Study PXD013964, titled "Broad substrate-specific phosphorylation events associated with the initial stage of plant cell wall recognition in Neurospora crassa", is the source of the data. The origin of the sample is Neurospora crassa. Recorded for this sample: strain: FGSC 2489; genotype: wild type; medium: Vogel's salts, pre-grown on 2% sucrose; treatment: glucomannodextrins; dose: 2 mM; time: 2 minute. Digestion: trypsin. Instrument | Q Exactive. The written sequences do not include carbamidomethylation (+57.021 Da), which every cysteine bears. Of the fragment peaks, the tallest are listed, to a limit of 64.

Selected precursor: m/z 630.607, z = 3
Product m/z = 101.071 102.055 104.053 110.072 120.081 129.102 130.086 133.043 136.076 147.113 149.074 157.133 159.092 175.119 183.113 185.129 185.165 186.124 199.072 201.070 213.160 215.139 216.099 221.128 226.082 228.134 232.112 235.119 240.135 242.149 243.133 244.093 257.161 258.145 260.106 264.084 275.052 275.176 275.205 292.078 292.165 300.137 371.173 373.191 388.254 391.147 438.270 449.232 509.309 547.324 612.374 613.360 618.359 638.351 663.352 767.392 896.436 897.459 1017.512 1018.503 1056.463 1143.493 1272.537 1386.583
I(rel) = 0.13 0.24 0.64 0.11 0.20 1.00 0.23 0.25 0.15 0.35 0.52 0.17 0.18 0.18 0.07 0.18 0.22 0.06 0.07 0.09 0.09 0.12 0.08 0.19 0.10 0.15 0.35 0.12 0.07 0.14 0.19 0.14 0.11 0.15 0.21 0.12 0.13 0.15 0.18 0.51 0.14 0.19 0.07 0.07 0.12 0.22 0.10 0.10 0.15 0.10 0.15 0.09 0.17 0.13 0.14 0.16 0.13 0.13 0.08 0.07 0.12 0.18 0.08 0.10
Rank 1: MCVLNESCEEEAYKK
Confidence: 99%
Mods: only the fixed ones
Bonds covered: 13 of 14
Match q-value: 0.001
Species: Neurospora crassa
Neutral mass: 1888.799 Da
Peaks accounted for: E immonium at 102.06, M immonium at 104.05, y1-H2O at 129.10, y1-NH3 at 130.09, C(cam) immonium at 133.04, Y immonium at 136.08, y1 at 147.11, a2 at 264.08, y2 at 275.21, b2 at 292.08, CVL internal at 373.19, b3 at 391.15, y3 at 438.27, y4 at 509.31, y5 at 638.35, y6 at 767.39, y7 at 896.44, y8 at 1056.46, y9 at 1143.49, y10 at 1272.54, y11 at 1386.58